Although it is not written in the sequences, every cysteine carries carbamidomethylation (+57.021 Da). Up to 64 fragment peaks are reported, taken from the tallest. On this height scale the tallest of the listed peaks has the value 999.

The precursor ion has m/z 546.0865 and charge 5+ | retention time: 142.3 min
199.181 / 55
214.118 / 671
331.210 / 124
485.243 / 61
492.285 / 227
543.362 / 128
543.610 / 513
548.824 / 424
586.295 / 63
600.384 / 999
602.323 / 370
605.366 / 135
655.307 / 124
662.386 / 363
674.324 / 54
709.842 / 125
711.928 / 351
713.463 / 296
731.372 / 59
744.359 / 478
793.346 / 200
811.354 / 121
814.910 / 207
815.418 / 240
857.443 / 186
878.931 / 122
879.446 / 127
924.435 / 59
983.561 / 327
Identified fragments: y3 = 331.210, y11²⁺ = 674.324, y12²⁺ = 709.842, y14²⁺ = 814.910, y14³⁺ = 543.610, y16²⁺ = 878.931, b5 = 485.243, b6 = 586.295, b8 = 744.359, b9 = 857.443, b7-H2O = 655.307, y14²⁺+i = 815.418
Likeliest peptide: RAAGETSALLGAPIAHKDLFCTN(+0.98)GVR
Confidence: 80%
Measured neutral mass: 2725.396 Da

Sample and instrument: The biological material was derived from Pseudomonas putida KT2440. Conditions of this sample: strain: PaW85 (KT2440 isogenic); material: whole cells; genotype: rluA deletion; medium: M9 glucose + casamino acids; time: mid-log phase. Protease: trypsin. MS used: LTQ Orbitrap XL.